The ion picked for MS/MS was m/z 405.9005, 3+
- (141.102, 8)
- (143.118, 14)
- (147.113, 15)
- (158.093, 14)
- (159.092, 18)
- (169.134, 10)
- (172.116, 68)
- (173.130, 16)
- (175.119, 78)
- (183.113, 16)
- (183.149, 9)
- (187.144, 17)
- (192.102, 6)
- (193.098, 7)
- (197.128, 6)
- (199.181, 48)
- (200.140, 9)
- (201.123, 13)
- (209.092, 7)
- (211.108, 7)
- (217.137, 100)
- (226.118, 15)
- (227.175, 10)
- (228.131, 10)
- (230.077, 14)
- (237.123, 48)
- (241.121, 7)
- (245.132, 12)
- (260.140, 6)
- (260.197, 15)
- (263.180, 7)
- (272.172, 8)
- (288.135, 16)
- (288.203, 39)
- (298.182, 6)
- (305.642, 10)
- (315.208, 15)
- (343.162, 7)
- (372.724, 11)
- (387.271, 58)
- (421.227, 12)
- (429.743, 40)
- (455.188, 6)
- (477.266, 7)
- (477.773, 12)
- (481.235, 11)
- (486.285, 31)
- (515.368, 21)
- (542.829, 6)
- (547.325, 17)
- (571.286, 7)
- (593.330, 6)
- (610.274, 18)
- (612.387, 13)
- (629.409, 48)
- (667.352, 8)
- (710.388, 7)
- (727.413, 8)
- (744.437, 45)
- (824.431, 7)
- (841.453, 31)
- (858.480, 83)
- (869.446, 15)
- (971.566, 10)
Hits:
* MLLNDNKVLR [high, 99%]
PTMs: none; Precursor error: -0.7 ppm; Matched intensity: 61%; Protein match: EF-hand domain-containing protein 1 (EFHC1, A0A9L0R456); Residues: 412-421; Protein's organism: Equus caballus; Measured neutral mass: 1214.680 Da; Stretches of unproven order: none
Fragment assignments:
y1 175.119
y2 288.203
y3 387.271
y4 515.368
y5 629.409
y5++ 315.208
y6 744.437
y6++ 372.724
y7 858.480
y7++ 429.743
y8 971.566
y8++ 486.285
y9++ 542.829
b2 245.132
y1-NH3 158.093
y5-NH3 612.387
y6-NH3 727.413
y7-NH3 841.453
y7-NH3++ 421.227
y8-NH3++ 477.773
a2 217.137
internal LL-CO 199.181
internal LL 227.175
internal ND 230.077
internal LND 343.162

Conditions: The sample was taken from Equus caballus. Proteins were digested with trypsin. Note that fragmentation was by HCD.